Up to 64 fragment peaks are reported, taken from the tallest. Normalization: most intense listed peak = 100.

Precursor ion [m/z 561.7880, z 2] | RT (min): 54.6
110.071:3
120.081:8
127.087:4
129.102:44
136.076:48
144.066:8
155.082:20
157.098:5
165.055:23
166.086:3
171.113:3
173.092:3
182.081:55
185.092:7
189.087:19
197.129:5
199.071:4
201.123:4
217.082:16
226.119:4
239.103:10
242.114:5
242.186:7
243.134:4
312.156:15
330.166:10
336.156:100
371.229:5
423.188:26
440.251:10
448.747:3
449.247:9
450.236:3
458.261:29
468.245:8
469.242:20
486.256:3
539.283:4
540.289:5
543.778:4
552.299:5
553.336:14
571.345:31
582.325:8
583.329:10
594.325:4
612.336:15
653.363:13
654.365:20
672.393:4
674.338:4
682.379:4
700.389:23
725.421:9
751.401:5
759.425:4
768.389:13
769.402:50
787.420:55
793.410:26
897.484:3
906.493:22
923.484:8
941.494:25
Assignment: DTIKIESPGY
Probability: 0.99
PTMs: none | Calculated mass: 1121.5605 Da | Mass error: +0.9 ppm | Explained intensity: 65% | Bond coverage: 8 of 9 | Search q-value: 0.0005 | Species: Homo sapiens
Fragment matches: 127.09 = int(PG-CO), 136.08 = immonium Y, 155.08 = int(PG), 157.10 = int(SP-CO), 182.08 = y(1), 185.09 = int(SP), 189.09 = a(2), 199.07 = b(2)-H2O, 217.08 = b(2), 239.10 = y(2), 242.11 = int(SPG), 242.19 = int(IK), 243.13 = int(IE), 312.16 = b(3)-H2O, 330.17 = b(3), 336.16 = y(3), 371.23 = int(KIE), 423.19 = y(4), 440.25 = b(4)-H2O, 458.26 = b(4), 553.34 = b(5)-H2O, 571.35 = b(5), 672.39 = a(6), 682.38 = b(6)-H2O, 700.39 = b(6), 759.43 = a(7), 787.42 = b(7), 793.41 = y(7), 906.49 = y(8), 923.48 = b(9)-H2O, 941.49 = b(9)

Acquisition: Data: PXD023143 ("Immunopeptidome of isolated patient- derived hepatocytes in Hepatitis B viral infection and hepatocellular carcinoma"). Source organism: Homo sapiens. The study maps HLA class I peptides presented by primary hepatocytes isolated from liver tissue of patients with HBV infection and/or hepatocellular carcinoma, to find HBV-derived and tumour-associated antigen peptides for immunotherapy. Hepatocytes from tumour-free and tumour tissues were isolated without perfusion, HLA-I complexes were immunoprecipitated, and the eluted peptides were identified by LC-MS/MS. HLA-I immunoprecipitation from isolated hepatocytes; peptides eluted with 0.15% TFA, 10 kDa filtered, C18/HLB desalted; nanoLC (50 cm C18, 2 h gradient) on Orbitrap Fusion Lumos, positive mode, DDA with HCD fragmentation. Recorded for this sample: extract: HLA-I bound peptides (immunoprecipitation). Protease digestion: not performed. Instrument: Orbitrap Fusion Lumos (fragmentation by HCD).